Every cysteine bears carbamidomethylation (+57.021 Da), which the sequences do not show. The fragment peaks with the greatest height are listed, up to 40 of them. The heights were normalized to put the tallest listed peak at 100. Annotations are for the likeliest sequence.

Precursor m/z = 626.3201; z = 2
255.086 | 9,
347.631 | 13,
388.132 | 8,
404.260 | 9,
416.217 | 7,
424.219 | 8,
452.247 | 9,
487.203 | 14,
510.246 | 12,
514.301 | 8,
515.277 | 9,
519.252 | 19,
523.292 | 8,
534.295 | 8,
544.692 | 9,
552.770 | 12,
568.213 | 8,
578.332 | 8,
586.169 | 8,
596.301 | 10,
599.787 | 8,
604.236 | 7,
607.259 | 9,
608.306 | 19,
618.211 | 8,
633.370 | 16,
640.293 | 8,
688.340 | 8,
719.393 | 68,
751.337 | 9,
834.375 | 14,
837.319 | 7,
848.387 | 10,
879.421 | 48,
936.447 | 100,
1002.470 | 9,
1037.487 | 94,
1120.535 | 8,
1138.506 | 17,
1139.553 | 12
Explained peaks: y9 (936.447), y10 (1037.487), y7 (719.393), y8 (879.421), y10++ (519.252), y10-H2O++ (510.246), b8 (848.387), y5-H2O (515.277), y11-H2O (1120.535)
Assignment: LTTGCSVEVTGK
Reliability: probable
Modifications: only the fixed ones
Monoisotopic mass: 1250.6177 Da
Precursor mass error: +6.4 ppm
Explained intensity: 55%
Neutral mass: 1250.626 Da
Order taken from the database: L1-T2, S6-E8, V9-K12

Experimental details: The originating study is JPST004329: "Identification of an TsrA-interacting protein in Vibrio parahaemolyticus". Experimental condition: organism: Vibrio parahaemolyticus; strain: RIMD2210633. Proteins were proteolysed with trypsin.